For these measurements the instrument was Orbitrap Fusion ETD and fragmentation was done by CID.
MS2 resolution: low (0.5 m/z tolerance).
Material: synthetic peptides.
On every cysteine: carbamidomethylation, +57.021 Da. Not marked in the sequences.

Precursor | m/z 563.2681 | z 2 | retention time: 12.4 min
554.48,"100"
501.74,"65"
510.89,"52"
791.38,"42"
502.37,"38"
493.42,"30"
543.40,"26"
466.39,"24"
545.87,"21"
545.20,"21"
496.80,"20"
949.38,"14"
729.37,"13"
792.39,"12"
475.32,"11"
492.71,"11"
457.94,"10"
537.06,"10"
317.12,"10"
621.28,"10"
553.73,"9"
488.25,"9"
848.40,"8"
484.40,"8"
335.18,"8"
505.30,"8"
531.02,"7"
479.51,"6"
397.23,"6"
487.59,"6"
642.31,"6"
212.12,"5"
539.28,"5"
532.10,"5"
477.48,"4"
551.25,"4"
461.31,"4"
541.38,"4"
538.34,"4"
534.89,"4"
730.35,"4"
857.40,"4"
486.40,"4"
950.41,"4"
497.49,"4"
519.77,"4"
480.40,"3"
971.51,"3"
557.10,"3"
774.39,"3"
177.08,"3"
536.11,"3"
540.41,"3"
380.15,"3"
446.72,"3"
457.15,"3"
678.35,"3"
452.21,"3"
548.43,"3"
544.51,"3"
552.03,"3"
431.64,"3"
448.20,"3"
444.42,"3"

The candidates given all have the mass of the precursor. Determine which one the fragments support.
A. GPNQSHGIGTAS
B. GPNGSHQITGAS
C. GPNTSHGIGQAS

A
How many b and y ions match? 19 for A, 13 for B and 11 for C.

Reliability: very high
Peak labels:
177.08,y2
317.12,y4-H2O
335.18,y4
380.15,b4-NH3
397.23,b4
448.20,y5
475.32,b10++
484.40,b5
501.74,b11-H2O++
505.30,y6
510.89,b11++
534.89,y11++
554.48,parent-H2O++
621.28,b6
642.31,y7
678.35,b7
729.37,y8
730.35,y8 M+1
774.39,b8-NH3
791.38,b8
792.39,b8 M+1
848.40,b9
857.40,y9
949.38,b10
950.41,b10 M+1
971.51,y10